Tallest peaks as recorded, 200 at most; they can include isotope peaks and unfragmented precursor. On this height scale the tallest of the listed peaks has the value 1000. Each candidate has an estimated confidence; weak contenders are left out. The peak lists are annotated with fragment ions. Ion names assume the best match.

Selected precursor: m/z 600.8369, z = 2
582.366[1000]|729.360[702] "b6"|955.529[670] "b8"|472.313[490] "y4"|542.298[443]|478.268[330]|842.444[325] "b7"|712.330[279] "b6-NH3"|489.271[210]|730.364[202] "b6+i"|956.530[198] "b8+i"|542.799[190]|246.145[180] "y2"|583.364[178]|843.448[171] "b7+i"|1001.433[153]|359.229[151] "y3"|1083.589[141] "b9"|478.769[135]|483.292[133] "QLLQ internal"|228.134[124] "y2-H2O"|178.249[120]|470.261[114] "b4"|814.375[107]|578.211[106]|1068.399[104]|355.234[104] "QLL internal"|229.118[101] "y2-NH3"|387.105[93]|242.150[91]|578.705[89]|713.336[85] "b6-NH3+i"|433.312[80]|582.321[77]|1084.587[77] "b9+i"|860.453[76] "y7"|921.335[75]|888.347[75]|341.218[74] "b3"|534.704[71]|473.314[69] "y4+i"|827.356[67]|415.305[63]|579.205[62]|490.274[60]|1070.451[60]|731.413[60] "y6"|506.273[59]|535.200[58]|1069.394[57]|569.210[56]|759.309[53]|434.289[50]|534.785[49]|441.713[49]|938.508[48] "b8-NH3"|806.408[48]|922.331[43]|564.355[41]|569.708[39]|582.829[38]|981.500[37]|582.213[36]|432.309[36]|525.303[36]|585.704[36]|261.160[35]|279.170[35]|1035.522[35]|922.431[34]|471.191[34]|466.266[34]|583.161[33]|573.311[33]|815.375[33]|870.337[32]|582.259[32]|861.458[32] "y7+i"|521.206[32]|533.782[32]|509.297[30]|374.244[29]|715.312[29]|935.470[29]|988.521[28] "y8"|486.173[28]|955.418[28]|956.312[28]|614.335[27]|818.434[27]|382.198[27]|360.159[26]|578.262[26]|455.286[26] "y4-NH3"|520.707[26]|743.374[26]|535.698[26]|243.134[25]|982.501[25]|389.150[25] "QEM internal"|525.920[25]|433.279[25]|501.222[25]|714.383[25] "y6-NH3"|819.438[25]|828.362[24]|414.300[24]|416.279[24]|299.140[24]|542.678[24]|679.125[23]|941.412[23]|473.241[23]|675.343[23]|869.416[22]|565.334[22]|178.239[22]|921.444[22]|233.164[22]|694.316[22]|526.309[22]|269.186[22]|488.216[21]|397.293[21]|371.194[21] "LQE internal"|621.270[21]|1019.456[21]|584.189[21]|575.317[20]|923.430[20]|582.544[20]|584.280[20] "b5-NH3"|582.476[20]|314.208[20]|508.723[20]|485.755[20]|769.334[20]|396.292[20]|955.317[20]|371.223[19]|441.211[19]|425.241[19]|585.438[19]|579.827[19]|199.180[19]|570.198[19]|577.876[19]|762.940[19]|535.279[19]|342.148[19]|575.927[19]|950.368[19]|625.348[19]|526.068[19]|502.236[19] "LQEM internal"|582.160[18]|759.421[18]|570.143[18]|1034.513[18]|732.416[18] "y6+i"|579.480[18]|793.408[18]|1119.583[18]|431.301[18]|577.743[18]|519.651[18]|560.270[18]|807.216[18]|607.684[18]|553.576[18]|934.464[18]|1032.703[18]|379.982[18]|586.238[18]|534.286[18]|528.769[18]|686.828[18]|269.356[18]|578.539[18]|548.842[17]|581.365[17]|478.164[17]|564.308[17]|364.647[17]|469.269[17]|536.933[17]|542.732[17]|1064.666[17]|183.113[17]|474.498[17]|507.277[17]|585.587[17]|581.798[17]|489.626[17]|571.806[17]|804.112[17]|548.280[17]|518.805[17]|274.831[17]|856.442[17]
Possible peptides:
1. VLQEMQLLQV (confidence 99%)
Modified residues: none; Elemental formula: C53H93N13O16S; Error: +0.7 ppm; Intensity explained: 39%; Cleavages seen: 7 of 9; Protein match: Ral-GDS-related protein (RGL4, Q8IZJ4); Location: 424-433; Protein's organism: Homo sapiens; Measured neutral mass: 1199.659 Da; Order not fixed by the main ion series: V1-L2, M5-Q6

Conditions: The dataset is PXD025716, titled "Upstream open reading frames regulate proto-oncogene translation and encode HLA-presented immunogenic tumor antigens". Sample species: Homo sapiens. Immunopeptidome study searching for HLA class I ligands derived from upstream open reading frames (uORFs) in malignant and benign tissues to find tumor-associated antigens. This deposit holds only benign CD34-enriched hematopoietic progenitor cells from five donors, each measured in 3 to 5 technical replicate injections. The sample: material: CD34-enriched hematopoietic progenitor cells from mobilized blood; clinical group: benign (no hematological malignancy); extract: HLA class I peptides (W6/32 immunoaffinity); method: nano-LC-MS/MS, Orbitrap Fusion Lumos, CID, positive. Protease: none. MS/MS fragmentation: CID.